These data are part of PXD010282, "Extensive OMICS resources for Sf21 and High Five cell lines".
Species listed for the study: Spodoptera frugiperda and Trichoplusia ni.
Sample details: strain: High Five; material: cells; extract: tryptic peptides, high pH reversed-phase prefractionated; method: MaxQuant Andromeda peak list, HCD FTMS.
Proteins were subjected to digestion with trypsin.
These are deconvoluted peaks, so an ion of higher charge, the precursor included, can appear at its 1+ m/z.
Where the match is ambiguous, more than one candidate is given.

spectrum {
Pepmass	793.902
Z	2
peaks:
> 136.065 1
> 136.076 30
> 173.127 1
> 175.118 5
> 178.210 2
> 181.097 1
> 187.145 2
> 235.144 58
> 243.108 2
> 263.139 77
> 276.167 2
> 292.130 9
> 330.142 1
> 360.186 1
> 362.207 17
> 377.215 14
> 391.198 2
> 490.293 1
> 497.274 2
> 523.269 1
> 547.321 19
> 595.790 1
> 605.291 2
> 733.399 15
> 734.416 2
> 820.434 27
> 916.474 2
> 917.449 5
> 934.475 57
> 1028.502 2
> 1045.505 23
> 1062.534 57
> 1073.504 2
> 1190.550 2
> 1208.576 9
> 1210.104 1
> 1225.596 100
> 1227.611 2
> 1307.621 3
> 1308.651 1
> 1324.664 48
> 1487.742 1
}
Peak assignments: 136.076 immonium Y | 175.118 y1+ | 235.144 a2+ | 243.108 internal QN | 263.139 b2+ | 276.167 y2+ | 292.130 internal YQ | 330.142 internal QNS | 360.186 y3-NH3+ | 362.207 b3+ | 377.215 y3+ | 391.198 internal VYQ | 547.321 y5+ | 733.399 y6+ | 820.434 y7+ | 917.449 y8-NH3+ | 934.475 y8+ | 1045.505 y9-NH3+ | 1062.534 y9+ | 1208.576 y10-NH3+ | 1225.596 y10+ | 1324.664 y11+
Best match: VYVYQNSWGITTR - firm
Mods: none; Elemental formula: C73H107N19O21; Monoisotopic mass: 1585.7889 Da; Matched intensity: 95%; Backbone bonds with an ion: 10 of 12; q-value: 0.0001